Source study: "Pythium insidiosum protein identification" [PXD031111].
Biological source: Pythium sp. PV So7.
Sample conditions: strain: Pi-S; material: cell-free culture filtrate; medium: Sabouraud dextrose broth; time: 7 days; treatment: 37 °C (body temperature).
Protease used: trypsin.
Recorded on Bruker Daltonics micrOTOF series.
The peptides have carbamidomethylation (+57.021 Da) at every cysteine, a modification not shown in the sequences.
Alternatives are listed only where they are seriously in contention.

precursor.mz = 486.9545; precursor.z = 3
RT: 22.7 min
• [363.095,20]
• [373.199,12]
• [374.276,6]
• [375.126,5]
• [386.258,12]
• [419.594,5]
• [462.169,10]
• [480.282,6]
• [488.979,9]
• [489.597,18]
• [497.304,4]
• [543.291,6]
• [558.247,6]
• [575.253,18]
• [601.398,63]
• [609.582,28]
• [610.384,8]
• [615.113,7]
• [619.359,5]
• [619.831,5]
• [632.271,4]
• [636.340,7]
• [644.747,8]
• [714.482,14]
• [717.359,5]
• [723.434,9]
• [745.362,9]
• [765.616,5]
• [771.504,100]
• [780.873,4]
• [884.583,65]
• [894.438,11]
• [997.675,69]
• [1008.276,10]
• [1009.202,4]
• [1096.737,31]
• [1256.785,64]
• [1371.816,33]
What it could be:
- SDCLLLGVLNVKK | 40%
Interpreted peaks: b_3 (363.095); y_3 (374.276); y_11+++ (419.594); y_5 (601.398); y_10 (1096.737); y_11 (1256.785); y_12 (1371.816)